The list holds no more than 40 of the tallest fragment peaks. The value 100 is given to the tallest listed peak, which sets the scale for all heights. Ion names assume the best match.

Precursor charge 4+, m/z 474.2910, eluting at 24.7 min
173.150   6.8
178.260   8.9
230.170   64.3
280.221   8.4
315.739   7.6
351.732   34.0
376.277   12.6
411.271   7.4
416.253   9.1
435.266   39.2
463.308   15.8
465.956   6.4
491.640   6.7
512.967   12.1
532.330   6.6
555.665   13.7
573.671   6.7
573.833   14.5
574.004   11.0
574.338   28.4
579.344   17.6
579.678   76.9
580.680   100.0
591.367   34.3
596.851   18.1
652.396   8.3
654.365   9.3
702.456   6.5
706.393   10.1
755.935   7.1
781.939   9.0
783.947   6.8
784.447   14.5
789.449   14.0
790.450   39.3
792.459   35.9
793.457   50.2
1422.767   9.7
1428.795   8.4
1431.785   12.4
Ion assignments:
whole tag 230.170
b2²⁺ 351.732
y1 376.277
b3²⁺ 416.253
b5³⁺ 435.266
y2 463.308
y5²⁺ 532.330
y3-NH3 574.338
y3 591.367
y6²⁺ 596.851
b5²⁺ 652.396
y7²⁺ 654.365
b2 702.456
y4 706.393
Peptide matches: {"(+229.16)-K(+229.16)DEK(+229.16)DQSK(+229.16)": 0.99}
PTMs: a TMT 6/10/11-plex tag on the N-terminus, a TMT 6/10/11-plex tag on K1, a TMT 6/10/11-plex tag on K4 and a TMT 6/10/11-plex tag on K8 | Elemental formula: C71[13C]16H148N16[15N]4O25 | Calculated monoisotopic mass: 1893.1343 Da | Explained intensity: 37% | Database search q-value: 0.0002 | Protein: Heterochromatin protein 1-binding protein 3 (Hp1bp3, G3I486) | Protein positions: 116-123 | Organism: Cricetulus griseus | Observed mass: 1893.135 Da | Order taken from the database: none

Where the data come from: The sample was obtained from Cricetulus griseus. The study compares the proteomes of antibody-producing Chinese hamster lung (CHL-YN) cells, antibody-producing CHO-K1 cells and Chinese hamster lung tissue. The aim is to find which features of the fast-growing CHL-YN host come from the tissue and which are unique to the cell line. Biological triplicates of each group were TMT10plex-labelled, pooled and fractionated into 24 fractions, so each run holds all groups. Sample details: tmt channels: CHO-K1-IgG cells, CHL-YN-IgG cells, lung tissue (triplicates); fraction: 12. Digest: trypsin. MS instrument: Orbitrap Fusion Lumos | fragmentation: HCD.